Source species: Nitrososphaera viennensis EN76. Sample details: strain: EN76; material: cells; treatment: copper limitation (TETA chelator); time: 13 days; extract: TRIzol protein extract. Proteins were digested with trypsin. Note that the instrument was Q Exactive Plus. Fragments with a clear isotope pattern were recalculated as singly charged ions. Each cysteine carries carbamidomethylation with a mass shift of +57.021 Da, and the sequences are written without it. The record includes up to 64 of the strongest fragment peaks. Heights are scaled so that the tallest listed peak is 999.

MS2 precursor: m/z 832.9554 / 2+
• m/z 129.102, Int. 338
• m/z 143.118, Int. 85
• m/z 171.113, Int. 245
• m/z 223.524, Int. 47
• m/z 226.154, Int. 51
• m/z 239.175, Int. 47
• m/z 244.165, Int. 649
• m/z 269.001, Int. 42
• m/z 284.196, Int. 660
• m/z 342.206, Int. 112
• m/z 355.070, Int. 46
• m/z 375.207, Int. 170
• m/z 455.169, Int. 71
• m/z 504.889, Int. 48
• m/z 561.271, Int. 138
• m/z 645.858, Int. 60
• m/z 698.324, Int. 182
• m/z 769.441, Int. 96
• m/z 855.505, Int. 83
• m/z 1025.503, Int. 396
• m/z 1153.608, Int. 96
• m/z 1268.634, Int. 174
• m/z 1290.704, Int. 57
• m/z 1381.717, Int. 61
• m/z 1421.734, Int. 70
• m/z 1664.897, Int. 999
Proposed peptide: GIILDKEVVHGEMPK (confidence 99%)
Modified residues: none | Molecular formula: C74H125N19O22S | Calculated mass: 1663.8967 Da | Share of listed intensity explained: 92% | Source protein: Archaeal thermosome subunit (ths2, A0A060HGQ0) | Residues the ladder does not order: G1-I2, G11-E12, P14-K15
What each peak is:
y1-H2O	129.102
a2	143.118
b2	171.113
y2-H2O	226.154
y2	244.165
b3	284.196
y3	375.207
internal-HGEM	455.169
y5	561.271
b12++	645.858
y6	698.324
b7	769.441
y9	1025.503
y10	1153.608
y11	1268.634
b12	1290.704
y12	1381.717
b13	1421.734
prec	1664.897